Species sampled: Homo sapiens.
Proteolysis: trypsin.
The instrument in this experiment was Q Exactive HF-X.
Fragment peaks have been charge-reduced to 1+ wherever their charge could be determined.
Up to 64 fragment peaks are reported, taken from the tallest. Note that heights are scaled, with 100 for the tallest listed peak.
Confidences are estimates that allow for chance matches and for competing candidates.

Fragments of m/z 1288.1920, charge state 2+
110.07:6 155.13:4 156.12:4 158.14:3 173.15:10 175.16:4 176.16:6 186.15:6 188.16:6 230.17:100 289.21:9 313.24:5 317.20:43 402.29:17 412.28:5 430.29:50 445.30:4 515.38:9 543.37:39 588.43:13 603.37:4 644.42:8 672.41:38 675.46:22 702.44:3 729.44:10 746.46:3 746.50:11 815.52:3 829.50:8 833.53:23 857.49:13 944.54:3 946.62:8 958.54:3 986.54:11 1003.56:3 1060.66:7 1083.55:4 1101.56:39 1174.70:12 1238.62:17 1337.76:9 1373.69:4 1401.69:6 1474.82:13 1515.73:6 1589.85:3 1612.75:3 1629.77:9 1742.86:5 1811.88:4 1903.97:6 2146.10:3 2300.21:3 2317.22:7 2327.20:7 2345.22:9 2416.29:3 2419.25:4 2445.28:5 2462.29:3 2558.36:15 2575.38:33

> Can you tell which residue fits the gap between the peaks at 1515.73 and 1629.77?
gap=114.04; residue=asparagine (N); residue mass=114.04

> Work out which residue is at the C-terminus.
Leucine or isoleucine, written L/I.

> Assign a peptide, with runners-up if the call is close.
[TMT6plex]-SLLEGQEDHYNNLSASK[TMT6plex]VL
Chance of being right: 99%

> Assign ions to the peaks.
110.07 [imm H]; 230.17 [cleaved tag]; 289.21 [a(1)]; 317.20 [b(1)]; 402.29 [a(2)]; 412.28 [b(2)-H2O]; 430.29 [b(2)]; 445.30 [internal-SK[TMT6plex]]; 515.38 [a(3)]; 543.37 [b(3)]; 588.43 [y(3)]; 603.37 [internal-SASK[TMT6plex]]; 644.42 [a(4)]; 672.41 [b(4)]; 675.46 [y(4)]; 729.44 [b(5)]; 746.50 [y(5)]; 815.52 [y(6)-H2O]; 829.50 [a(6)]; 833.53 [y(6)]; 857.49 [b(6)]; 946.62 [y(7)]; 958.54 [a(7)]; 986.54 [b(7)]; 1060.66 [y(8)]; 1083.55 [b(8)-H2O]; 1101.56 [b(8)]; 1174.70 [y(9)]; 1238.62 [b(9)]; 1337.76 [y(10)]; 1373.69 [a(10)]; 1401.69 [b(10)]; 1474.82 [y(11)]; 1515.73 [b(11)]; 1589.85 [y(12)]; 1612.75 [b(12)-NH3]; 1629.77 [b(12)]; 1742.86 [b(13)]; 1811.88 [b(14)-H2O]; 1903.97 [y(15)]; 2146.10 [y(17)]; 2317.22 [a(17)]; 2327.20 [b(17)-H2O]; 2345.22 [b(17)]; 2575.38 [prec]

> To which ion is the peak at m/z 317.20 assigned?
At m/z 317.20 the ion is b(1), which denotes the first residue (S), charge 1+.

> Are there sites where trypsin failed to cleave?
1 missed, following K17.